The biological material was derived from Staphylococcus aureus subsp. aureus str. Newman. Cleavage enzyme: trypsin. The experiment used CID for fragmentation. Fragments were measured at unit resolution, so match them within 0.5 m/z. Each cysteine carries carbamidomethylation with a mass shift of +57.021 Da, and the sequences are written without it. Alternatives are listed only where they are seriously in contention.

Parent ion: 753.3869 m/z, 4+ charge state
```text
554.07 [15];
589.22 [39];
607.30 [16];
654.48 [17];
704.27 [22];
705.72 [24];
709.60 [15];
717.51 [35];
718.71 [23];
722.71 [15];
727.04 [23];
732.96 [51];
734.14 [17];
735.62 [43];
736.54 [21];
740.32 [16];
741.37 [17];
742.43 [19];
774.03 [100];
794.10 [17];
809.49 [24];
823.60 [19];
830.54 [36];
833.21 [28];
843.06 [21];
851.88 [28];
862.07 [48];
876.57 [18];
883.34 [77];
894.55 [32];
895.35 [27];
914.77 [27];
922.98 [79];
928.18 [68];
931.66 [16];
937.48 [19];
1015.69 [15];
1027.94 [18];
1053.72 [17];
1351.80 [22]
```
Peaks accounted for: 740.32 -> y8, 717.51 -> y14²⁺, 774.03 -> y15²⁺, 830.54 -> y16²⁺, 554.07 -> y16³⁺, 894.55 -> y17²⁺, 922.98 -> y18²⁺, 833.21 -> y23³⁺, 862.07 -> y24³⁺, 928.18 -> y26³⁺, 1351.80 -> b12, 732.96 -> b13²⁺
Proposed peptide: LDVVSYNDFLGQIIDQYTSVAVTGAHGK, 0.90
Modified residues: none | Precursor mass error: +3.4 ppm | Cleavages seen: 9 of 27 | Organism: Staphylococcus aureus | Order not fixed by the main ion series: L1-D2, Y6-L10, D15-V20, A21-K28